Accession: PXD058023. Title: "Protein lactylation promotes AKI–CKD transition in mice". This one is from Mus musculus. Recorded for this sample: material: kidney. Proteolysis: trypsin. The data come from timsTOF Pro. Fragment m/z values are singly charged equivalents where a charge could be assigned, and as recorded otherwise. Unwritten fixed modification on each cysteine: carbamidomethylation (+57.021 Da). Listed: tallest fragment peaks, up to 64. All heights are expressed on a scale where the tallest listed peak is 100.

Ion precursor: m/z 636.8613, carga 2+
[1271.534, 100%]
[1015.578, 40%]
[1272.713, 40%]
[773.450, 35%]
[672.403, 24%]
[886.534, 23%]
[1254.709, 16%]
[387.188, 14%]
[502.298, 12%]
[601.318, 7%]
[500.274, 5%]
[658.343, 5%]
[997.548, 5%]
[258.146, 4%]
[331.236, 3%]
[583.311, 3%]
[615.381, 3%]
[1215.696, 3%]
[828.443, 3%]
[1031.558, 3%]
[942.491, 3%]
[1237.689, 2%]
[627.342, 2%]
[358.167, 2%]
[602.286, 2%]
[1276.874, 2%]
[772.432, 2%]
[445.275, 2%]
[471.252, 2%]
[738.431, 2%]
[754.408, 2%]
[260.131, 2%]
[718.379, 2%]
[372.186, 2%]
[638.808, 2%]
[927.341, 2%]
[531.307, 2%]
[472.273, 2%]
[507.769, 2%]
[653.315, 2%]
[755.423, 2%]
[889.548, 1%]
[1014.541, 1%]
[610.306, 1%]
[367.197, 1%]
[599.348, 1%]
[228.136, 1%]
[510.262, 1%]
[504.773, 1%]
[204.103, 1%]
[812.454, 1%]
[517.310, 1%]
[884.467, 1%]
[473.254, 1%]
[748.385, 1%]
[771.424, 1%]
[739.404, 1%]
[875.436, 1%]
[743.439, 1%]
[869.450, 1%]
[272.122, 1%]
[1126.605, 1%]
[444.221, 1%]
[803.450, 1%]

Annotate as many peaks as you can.
331.236 y3; 445.275 y4; 502.298 y5; 615.381 y6; 672.403 y7; 773.450 y8; 886.534 y9; 1015.578 y10; 1215.696 y11; 258.146 b2; 387.188 b3; 500.274 b4; 601.318 b5; 658.343 b6; 771.424 b7; 828.443 b8; 942.491 b9; 1126.605 b11; 599.348 y11-H2O++; 583.311 b5-H2O; 472.273 a4; 1272.713 precursor; 228.136 int. GLG

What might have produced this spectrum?
GK[Lactyl]ELTGLGNALK, probability 90%

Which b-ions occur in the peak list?
b2, b3, b4, b5, b6, b7, b8, b9 and b11.